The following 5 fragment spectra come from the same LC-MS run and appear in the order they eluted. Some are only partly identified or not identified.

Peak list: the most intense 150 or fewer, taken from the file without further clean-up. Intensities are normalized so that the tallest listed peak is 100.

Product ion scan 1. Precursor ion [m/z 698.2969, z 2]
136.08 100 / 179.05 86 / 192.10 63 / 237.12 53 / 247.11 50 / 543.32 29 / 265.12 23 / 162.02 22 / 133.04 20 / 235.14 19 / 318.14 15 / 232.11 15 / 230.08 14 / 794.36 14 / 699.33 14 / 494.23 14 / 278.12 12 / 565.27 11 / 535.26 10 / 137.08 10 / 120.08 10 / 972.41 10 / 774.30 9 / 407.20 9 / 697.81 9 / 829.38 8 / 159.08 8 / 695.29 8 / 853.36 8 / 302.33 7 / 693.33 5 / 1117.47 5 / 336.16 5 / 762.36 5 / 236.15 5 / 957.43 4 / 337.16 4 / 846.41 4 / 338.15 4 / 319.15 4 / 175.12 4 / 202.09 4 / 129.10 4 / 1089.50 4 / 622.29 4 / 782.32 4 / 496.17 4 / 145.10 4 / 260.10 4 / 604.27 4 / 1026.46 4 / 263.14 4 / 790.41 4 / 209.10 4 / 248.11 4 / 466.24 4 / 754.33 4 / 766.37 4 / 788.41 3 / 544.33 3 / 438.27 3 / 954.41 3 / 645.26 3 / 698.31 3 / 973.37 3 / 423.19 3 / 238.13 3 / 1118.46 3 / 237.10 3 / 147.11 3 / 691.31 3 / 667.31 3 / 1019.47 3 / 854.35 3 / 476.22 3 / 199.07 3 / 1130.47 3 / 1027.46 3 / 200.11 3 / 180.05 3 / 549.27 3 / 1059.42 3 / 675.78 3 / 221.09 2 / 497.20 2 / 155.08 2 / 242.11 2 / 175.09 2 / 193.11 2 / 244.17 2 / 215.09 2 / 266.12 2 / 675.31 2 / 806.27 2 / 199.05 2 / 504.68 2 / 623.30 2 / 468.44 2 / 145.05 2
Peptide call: YTASPTHAQC(+57.02)VC(+57.02) with an M+1 precursor
Certainty: near certain
Species: Mus musculus
Fragment annotation: Imm-Y 136.08, y1+ 179.05, a2+ 237.12, b2-H2O+ 247.11, b2+ 265.12, Imm-C(cam) 133.04, b3-H2O+ 318.14, y2+ 278.12, internal PTHAQ 535.26, Imm-Y M+1 137.08, y8+ 972.41, y6+ 774.30, internal PTHA 407.20, b8+ 829.38, internal AS 159.08, internal PTHAQC(+57.02) 695.29, b10+ 1117.47, internal PTH 336.16, b9+ 957.43, internal HAQ 337.16, y2-H2O+ 260.10, internal HA 209.10, b2-H2O+ M+1 248.11, y8-H2O+ 954.41, b4+ 423.19, a2+ M+1 238.13, y10+ 1130.47, y1+ M+1 180.05, y9+ 1059.42, b2+ M+1 266.12

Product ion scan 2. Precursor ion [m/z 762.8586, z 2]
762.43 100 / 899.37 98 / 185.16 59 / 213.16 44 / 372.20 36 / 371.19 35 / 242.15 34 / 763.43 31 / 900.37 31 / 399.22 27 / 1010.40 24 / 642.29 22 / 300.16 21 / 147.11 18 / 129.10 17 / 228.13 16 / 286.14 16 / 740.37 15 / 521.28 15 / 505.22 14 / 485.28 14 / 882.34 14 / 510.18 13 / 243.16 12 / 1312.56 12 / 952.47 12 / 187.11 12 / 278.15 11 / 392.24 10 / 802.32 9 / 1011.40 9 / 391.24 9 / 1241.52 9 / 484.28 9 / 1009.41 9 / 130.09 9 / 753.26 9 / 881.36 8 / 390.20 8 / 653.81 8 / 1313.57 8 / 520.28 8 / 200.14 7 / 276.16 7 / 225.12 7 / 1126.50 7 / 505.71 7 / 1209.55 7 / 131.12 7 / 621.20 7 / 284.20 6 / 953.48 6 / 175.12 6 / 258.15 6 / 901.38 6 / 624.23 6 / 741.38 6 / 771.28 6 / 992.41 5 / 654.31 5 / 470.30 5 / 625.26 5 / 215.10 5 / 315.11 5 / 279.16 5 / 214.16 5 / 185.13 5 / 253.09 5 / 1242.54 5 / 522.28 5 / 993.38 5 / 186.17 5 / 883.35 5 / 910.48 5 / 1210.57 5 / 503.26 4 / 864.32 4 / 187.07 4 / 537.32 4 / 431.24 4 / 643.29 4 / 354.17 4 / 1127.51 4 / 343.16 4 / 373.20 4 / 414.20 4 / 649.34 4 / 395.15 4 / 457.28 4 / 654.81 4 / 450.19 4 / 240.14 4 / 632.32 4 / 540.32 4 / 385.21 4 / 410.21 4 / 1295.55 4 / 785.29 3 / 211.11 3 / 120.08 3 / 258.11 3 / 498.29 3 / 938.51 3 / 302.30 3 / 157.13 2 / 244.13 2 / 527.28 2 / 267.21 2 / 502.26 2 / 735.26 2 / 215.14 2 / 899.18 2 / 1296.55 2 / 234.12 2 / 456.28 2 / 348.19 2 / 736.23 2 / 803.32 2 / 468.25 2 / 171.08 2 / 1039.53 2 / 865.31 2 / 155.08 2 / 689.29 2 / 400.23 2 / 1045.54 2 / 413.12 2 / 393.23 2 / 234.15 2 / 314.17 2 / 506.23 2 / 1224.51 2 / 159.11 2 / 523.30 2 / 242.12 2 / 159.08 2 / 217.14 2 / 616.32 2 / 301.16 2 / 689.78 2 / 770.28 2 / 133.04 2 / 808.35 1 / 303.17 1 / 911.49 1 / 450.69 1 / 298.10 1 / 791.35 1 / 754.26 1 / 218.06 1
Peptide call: unknown

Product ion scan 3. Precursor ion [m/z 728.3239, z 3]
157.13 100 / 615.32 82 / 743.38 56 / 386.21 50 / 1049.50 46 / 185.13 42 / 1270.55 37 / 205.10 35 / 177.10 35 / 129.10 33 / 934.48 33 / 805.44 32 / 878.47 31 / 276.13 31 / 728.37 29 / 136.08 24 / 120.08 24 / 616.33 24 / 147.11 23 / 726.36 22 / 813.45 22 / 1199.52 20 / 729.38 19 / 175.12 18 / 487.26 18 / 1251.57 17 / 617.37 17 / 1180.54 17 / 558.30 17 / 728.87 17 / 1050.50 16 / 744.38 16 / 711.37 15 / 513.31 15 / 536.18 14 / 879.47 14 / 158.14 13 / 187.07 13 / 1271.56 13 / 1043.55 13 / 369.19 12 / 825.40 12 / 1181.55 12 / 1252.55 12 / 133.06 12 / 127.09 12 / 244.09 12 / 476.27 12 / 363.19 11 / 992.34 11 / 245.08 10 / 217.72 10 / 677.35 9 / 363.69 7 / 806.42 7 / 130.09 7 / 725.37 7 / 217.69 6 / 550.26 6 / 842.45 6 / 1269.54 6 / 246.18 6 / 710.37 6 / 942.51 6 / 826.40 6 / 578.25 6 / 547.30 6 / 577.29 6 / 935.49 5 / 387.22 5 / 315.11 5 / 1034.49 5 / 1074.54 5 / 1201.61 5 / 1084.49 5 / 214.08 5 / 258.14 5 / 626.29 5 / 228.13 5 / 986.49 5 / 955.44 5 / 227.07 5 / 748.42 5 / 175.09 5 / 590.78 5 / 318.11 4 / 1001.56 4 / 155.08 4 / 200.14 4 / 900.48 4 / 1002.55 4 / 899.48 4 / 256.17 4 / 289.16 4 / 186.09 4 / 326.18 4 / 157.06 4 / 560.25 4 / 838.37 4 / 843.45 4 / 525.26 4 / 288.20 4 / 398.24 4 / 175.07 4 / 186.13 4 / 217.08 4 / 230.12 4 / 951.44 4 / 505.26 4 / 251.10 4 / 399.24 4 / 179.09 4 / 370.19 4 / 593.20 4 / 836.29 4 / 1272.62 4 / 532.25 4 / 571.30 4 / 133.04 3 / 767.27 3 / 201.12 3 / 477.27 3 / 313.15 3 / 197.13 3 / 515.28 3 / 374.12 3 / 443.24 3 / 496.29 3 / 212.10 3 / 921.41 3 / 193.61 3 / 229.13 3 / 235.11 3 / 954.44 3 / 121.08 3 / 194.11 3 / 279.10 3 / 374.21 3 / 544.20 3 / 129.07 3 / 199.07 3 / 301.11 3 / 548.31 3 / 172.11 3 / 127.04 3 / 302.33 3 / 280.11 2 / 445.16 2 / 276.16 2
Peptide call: DQGPC(+57.02)YDSSVSSGVQGATPGGR with an M+1 precursor
Certainty: near certain
Fragment annotation: y7+ 615.32, y8+ 743.38, y4+ 386.21, Imm-Y 136.08, y7+ M+1 616.33, y8-NH3+ 726.36, y1+ 175.12, y5+ 487.26, y6+ 558.30, y8+ M+1 744.38, internal PC(+57.02)YD 536.18, y4-NH3+ 369.19, b2+ 244.09, y8-H2O++ 363.19, b9-H2O+ 992.34, y8-H2O++ M+1 363.69, y8-H2O+ 725.37, y9+ 842.45, y4+ M+1 387.22, internal GPC(+57.02) 315.11, y11+ 986.49, b2-NH3+ 227.07, y10+ M+1 900.48, y10+ 899.48, y3+ 289.16, internal GAT 230.12, y4-NH3+ M+1 370.19, b7+ 836.29, Imm-C(cam) 133.04, internal TPGG 313.15, internal PGG 212.10, y4++ 193.61, b3+ 301.11

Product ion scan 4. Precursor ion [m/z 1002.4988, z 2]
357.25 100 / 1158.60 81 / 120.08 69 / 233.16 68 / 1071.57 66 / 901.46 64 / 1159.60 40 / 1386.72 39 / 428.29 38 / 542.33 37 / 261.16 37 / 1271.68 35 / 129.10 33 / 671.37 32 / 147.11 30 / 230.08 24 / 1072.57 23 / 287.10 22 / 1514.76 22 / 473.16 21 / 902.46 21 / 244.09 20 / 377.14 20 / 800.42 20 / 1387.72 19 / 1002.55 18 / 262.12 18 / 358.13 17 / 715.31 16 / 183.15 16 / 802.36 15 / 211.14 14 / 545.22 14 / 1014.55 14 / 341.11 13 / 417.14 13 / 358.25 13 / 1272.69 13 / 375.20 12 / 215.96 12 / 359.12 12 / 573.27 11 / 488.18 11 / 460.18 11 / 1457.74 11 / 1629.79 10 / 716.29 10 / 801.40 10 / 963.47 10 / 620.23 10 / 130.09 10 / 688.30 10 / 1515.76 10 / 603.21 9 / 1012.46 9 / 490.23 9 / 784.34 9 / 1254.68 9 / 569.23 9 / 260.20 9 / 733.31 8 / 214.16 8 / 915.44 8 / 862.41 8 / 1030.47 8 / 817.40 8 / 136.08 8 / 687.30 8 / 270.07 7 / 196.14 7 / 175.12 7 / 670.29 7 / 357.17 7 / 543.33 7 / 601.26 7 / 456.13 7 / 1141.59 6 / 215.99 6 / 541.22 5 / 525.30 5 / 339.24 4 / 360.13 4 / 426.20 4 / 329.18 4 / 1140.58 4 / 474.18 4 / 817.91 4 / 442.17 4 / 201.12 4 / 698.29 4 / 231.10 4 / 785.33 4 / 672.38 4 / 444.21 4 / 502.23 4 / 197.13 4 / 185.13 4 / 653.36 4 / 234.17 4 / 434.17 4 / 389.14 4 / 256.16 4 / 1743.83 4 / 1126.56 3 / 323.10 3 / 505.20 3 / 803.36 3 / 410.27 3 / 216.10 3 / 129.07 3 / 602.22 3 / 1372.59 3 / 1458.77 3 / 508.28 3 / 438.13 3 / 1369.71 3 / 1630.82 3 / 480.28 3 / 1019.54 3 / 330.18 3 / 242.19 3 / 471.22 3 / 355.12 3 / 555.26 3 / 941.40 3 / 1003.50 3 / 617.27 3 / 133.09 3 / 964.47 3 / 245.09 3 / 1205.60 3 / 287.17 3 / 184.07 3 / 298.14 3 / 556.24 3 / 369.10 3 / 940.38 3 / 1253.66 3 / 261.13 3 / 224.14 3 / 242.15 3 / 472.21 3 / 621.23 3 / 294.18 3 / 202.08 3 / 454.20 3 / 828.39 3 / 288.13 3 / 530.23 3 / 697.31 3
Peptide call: IFNN(+0.98)GADLSGITEENAPLK
Certainty: near certain
Fragment annotation: y3+ 357.25, y11+ 1158.60, Imm-F 120.08, a2+ 233.16, y10+ 1071.57, y8+ 901.46, y11+ M+1 1159.60, y13+ 1386.72, y4+ 428.29, y5+ 542.33, b2+ 261.16, y12+ 1271.68, y1-H2O+ 129.10, y6+ 671.37, y1+ 147.11, internal NN(+0.98) 230.08, y10+ M+1 1072.57, internal NN(+0.98)G 287.10, y15+ 1514.76, y8+ M+1 902.46, internal EN 244.09, internal FNN(+0.98) 377.14, y7+ 800.42, y13+ M+1 1387.72, internal FN 262.12, internal NN(+0.98)GA 358.13, b7-H2O+ 715.31, internal PL-CO 183.15, internal PL 211.14, y9+ 1014.55, y3+ M+1 358.25, b3+ 375.20, internal N(+0.98)GAD 359.12, y14+ 1457.74, y16+ 1629.79, b7-NH3+ 716.29, y1-NH3+ 130.09, y15+ M+1 1515.76, b4+ 490.23, y2+ 260.20, b7+ 733.31, internal GADL 357.17, b6-NH3+ 601.26, y11-NH3+ 1141.59, y5-NH3+ 525.30, y3-H2O+ 339.24, y11-H2O+ 1140.58, internal TEEN 474.18, internal LS 201.12, internal TE 231.10, y6+ M+1 672.38, y6-H2O+ 653.36, a2+ M+1 234.17, y17+ 1743.83, y4-H2O+ 410.27, internal EN-CO 216.10, internal GA 129.07, y2-H2O+ 242.19, internal EN M+1 245.09, y12-H2O+ 1253.66, internal NN(+0.98)-CO 202.08, b8-H2O+ 828.39, b5-NH3+ 530.23

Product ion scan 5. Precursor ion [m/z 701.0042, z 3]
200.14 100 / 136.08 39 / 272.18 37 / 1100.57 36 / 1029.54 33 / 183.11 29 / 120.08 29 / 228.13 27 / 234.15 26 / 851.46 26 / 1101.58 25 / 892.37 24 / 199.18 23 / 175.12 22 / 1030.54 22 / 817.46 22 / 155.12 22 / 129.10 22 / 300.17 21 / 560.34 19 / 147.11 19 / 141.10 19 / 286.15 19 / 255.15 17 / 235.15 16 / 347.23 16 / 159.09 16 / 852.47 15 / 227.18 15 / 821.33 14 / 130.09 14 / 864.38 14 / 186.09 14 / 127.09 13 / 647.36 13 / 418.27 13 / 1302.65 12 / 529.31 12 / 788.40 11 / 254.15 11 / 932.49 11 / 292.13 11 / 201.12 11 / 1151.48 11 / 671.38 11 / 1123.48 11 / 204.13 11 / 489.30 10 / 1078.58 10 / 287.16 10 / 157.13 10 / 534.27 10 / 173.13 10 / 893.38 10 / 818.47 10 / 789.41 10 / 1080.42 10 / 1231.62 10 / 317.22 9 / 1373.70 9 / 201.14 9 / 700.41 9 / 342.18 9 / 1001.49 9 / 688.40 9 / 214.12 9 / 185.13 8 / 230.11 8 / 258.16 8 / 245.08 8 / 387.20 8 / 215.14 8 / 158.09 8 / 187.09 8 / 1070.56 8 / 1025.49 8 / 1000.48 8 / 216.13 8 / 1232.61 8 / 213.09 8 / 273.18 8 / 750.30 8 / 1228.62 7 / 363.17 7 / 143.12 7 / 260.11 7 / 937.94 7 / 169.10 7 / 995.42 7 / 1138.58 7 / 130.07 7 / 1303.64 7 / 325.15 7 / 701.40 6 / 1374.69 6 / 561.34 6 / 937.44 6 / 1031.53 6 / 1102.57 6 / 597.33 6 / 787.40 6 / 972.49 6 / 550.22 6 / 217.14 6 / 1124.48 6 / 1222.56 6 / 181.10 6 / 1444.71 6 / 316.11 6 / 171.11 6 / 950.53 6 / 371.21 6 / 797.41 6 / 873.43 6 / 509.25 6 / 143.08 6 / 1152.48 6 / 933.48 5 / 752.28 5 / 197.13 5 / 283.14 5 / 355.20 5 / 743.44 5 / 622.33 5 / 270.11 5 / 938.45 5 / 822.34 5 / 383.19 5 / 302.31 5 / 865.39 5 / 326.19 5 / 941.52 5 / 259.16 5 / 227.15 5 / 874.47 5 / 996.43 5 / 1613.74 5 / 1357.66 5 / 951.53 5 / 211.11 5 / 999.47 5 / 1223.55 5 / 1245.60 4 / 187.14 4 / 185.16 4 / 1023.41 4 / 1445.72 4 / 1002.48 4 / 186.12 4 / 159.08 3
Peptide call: NINADEAAAMGAVYQAAALSK, carrying a sodium ion in place of a proton (+21.982 Da) at an undetermined site
Certainty: very likely
Species: Mus musculus
Fragment annotation: a2+ 200.14, Imm-Y 136.08, b2+ 228.13, y2+ 234.15, y8+ 851.46, b9+ 892.37, y1-H2O+ 129.10, y6+ 560.34, y1+ 147.11, y3+ 347.23, y8+ M+1 852.47, b8+ 821.33, y1-NH3+ 130.09, y4+ 418.27, y4-NH3++ 201.12, b12+ 1151.48, y7-NH3+ 671.38, a12+ 1123.48, y5+ 489.30, y11+ 1078.58, b9+ M+1 893.38, b11+ 1080.42, a2+ M+1 201.14, b3+ 342.18, y7+ 688.40, internal AAA 214.12, y2-H2O+ 216.13, b7+ 750.30, internal YQA 363.17, internal AMG 260.11, y19++ M+1 937.94, a10+ 995.42, b3-NH3+ 325.15, y6+ M+1 561.34, y19++ 937.44, y16++ 787.40, a12+ M+1 1124.48, y9+ 950.53, b12+ M+1 1152.48, y19++ M+2 938.45, b8+ M+1 822.34, a10+ M+1 996.43, y9+ M+1 951.53, b2-NH3+ 211.11, b10+ 1023.41

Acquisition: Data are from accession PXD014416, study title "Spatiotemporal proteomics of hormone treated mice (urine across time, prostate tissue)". Taxon: Mus musculus. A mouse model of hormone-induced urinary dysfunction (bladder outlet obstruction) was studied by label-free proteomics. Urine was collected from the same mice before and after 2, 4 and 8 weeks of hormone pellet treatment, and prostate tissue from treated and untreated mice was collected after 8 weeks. Conditions of this sample: material: prostate; treatment: untreated; time: 8 weeks. Proteins were digested with trypsin. Setup: Q Exactive, HCD.